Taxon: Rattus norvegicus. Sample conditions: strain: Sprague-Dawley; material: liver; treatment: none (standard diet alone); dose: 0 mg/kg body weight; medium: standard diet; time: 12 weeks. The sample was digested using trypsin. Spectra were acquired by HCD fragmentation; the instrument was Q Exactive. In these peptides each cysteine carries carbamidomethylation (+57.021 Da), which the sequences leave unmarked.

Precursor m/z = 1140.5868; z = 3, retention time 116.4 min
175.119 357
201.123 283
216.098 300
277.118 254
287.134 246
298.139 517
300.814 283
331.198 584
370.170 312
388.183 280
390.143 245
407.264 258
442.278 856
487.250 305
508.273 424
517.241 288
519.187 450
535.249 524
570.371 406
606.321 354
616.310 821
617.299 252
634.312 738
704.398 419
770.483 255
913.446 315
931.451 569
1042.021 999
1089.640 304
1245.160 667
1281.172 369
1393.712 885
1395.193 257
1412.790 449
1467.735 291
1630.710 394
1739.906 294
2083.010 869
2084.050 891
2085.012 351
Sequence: VTGTQFPEAPLPVPCSPNDVSHGYVTVKPGIR - high
Modifications: only the fixed ones; Calculated mass: 3418.7344 Da; Error: +1.2 ppm; Share of listed intensity explained: 64%; Bond coverage: 11 of 31; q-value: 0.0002; Source protein: Bifunctional epoxide hydrolase 2 (Ephx2, P80299); Position in protein: 216-247; Organism: Rattus norvegicus; Precursor neutral mass: 3418.739 Da
Assigned peaks: 1042.021 = y19++; 1393.712 = y26++; 2083.010 = y19; 442.278 = y4; 616.310 = b6-H2O; 634.312 = b6; 1245.160 = y23++; 931.451 = b9; 298.139 = PEA internal; 1412.790 = y13; 508.273 = PEAPL internal; 570.371 = y5; 175.119 = y1; 606.321 = a6; 913.446 = b9-H2O; 487.250 = b5; 1089.640 = y10; 201.123 = b2; 388.183 = TGTQ internal; 407.264 = PLPV internal; 770.483 = y7; 617.299 = b6-NH3; 287.134 = GTQ internal